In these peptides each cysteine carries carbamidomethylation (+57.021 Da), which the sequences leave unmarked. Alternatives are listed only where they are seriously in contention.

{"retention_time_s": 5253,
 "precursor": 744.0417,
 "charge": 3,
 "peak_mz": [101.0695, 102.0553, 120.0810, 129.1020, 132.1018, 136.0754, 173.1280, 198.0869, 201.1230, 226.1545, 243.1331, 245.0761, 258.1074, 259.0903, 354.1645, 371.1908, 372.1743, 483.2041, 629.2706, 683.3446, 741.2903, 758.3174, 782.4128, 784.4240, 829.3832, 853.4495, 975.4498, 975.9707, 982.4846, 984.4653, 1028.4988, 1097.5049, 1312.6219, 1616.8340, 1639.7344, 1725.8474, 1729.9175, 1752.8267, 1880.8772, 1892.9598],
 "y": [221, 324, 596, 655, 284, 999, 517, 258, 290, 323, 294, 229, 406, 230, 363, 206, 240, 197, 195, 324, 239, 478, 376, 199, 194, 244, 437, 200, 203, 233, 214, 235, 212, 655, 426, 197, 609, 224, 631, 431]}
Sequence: QELEEELDEAVERSLQSIL
Confidence: very likely, 90%
Formula: C94H156N24O38
Theoretical neutral mass: 2229.1012 Da
Share of listed intensity explained: 35%
Cleavages seen: 6 of 18
Source protein: Neuroendocrine convertase 2 (Pcsk2, P21661)
Protein positions: 616-634
Protein's organism: Mus musculus
Observed mass: 2229.103 Da
Matched peaks: 101.0695 -> a1, 102.0553 -> imm E, 132.1018 -> y1, 258.1074 -> b2, 354.1645 -> b3-NH3, 371.1908 -> b3, 372.1743 -> internal ELE, 483.2041 -> b4-NH3, 629.2706 -> b5, 741.2903 -> b6-NH3, 758.3174 -> b6, 829.3832 -> b14^2+, 984.4653 -> b17-H2O^2+, 1639.7344 -> b14-H2O, 1752.8267 -> b15-H2O, 1880.8772 -> b16-H2O

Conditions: Organisms in this study: Homo sapiens and Mus musculus. Proteolytic digestion was not part of the sample preparation. Instrument for these spectra: Q Exactive.